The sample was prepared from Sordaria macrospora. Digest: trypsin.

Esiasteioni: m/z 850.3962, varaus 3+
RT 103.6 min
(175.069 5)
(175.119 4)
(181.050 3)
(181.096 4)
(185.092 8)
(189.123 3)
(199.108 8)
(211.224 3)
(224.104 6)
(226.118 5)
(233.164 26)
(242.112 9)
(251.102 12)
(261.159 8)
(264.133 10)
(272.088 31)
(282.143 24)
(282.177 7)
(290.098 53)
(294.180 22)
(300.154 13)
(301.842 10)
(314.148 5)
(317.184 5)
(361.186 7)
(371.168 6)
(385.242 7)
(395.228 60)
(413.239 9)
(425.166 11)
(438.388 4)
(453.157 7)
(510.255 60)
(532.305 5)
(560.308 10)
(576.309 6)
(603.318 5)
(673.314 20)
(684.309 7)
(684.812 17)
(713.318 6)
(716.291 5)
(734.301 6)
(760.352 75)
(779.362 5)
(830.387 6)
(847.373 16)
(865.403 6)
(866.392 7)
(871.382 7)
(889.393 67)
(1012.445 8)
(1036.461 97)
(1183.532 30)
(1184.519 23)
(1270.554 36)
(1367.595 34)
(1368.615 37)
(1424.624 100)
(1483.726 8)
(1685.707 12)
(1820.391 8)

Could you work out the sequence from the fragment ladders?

Neutral precursor mass: 2548.167 Da, from m/z 850.3962 at charge 3+.

y ions, from the C-terminus, starting at water plus a proton (19.018):
y2 294.180: +275.162 = a gap that may be F + K (this step gives no order)
y3 395.228: +101.048 = T
y4 510.255: +115.027 = a gap consistent with D
y5 673.314: +163.059 = Y
y6 760.352: +87.038 = S
y7 889.393: +129.041 = E
y8 1036.461: +147.068 = F
y9 1183.532: +147.071 = F
y10 1270.554: +87.022 = S
y11 1367.595: +97.041 = P
y12 1424.624: +57.029 = G
From the last y ion to the whole peptide (MH+): 1124.55 = a stretch that the mass alone does not identify

b ladder as read from the N-terminus, with a proton (1.007) as the base:
b2 175.069: +174.062 = a gap consistent with S + S
b3 290.098: +115.029 = D
b4 453.157: +163.059 = Y
b(n) 865.403: +412.246 = a stretch that the mass alone does not identify

Between the cleavages of b 865.403 and y 1424.624, by the precursor mass: 260.15 = a gap that may be F + L/I (this step gives no order)

Result: (174.062 Da)DY(412.246 Da)(260.15 Da)GPSFFESY(115.027 Da)T(275.162 Da), incomplete where a mass is shown.

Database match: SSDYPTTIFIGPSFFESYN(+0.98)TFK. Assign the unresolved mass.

The gap of 174.062 is SS, calculated 174.064.
The gap of 412.246 is PTTI, calculated 412.232.
The gap of 260.15 is FI, calculated 260.152.
The gap of 115.027 is N(+0.98), calculated 115.027.
The gap of 275.162 is FK, calculated 275.163.
Whole peptide: calculated 2548.169 Da, measured 2548.167.

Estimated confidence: 99%
Assigned peaks: 175.069 is b(2) | 181.096 is internal PT-H2O | 185.092 is internal PS | 199.108 is internal PT | 224.104 is internal GPS-H2O | 233.164 is internal IF-CO | 242.112 is internal GPS | 251.102 is internal SY | 261.159 is internal IF | 272.088 is b(3)-H2O | 282.143 is internal PTT-H2O | 290.098 is b(3) | 294.180 is y(2) | 300.154 is internal PTT | 395.228 is y(3) | 413.239 is internal PTTI | 425.166 is a(4) | 453.157 is b(4) | 510.255 is y(4) | 560.308 is internal PTTIF | 673.314 is y(5) | 684.309 is y(11)²⁺ | 734.301 is b(7)-H2O | 760.352 is y(6) | 847.373 is b(8)-H2O | 865.403 is b(8) | 871.382 is y(7)-H2O | 889.393 is y(7) | 1012.445 is b(9) | 1036.461 is y(8) | 1183.532 is y(9) | 1270.554 is y(10) | 1367.595 is y(11) | 1424.624 is y(12)